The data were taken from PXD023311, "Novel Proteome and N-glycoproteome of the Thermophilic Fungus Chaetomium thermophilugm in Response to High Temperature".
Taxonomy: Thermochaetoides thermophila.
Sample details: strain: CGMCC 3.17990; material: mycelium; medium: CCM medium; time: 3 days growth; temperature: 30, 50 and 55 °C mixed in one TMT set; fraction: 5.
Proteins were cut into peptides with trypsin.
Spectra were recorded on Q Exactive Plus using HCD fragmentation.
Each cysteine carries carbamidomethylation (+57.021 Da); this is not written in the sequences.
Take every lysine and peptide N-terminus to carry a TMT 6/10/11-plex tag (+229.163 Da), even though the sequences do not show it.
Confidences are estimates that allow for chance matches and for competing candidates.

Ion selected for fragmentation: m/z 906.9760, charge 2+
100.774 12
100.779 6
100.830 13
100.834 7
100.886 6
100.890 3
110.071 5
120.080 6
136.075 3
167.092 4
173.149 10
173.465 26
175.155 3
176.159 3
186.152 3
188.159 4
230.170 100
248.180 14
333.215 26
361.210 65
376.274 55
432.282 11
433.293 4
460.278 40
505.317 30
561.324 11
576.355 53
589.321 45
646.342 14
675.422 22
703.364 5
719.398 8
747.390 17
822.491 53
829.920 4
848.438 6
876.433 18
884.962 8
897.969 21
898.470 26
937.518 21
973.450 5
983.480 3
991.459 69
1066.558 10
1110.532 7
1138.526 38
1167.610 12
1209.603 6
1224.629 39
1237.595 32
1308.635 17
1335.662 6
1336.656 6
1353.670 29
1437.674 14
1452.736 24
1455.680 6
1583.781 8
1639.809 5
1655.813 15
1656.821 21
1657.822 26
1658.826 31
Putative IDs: {"MVEGTEDFVAEK": "secure"}
Modifications: only the fixed ones; Formula: C74[13C]8H131N15[15N]2O26S; Mass error: -0.4 ppm; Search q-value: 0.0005; Taxon: Chaetomium thermophilum; Precursor neutral mass: 1811.937 Da; Order taken from the database: none
Peaks accounted for:
100.774 12 n/a
100.779 6 n/a
100.830 13 n/a
100.834 7 n/a
100.886 6 n/a
100.890 3 n/a
110.071 5 n/a
120.080 6 imm. F
136.075 3 n/a
167.092 4 n/a
173.149 10 n/a
173.465 26 n/a
175.155 3 n/a
176.159 3 n/a
186.152 3 n/a
188.159 4 n/a
230.170 100 tag ion
248.180 14 n/a
333.215 26 a1
361.210 65 b1
376.274 55 y1
432.282 11 a2
433.293 4 n/a
460.278 40 b2
505.317 30 y2
561.324 11 a3
576.355 53 y3
589.321 45 b3
646.342 14 b4
675.422 22 y4
703.364 5 n/a
719.398 8 a5
747.390 17 b5
822.491 53 y5
829.920 4 n/a
848.438 6 a6
876.433 18 b6
884.962 8 n/a
897.969 21 parent-H2O 2+
898.470 26 parent-NH3 2+
937.518 21 y6
973.450 5 b7-H2O
983.480 3 n/a
991.459 69 b7
1066.558 10 y7
1110.532 7 a8
1138.526 38 b8
1167.610 12 y8
1209.603 6 a9
1224.629 39 y9
1237.595 32 b9
1308.635 17 b10
1335.662 6 y10-H2O
1336.656 6 y10-NH3
1353.670 29 y10
1437.674 14 b11
1452.736 24 y11
1455.680 6 n/a
1583.781 8 n/a
1639.809 5 n/a
1655.813 15 n/a
1656.821 21 n/a
1657.822 26 n/a
1658.826 31 n/a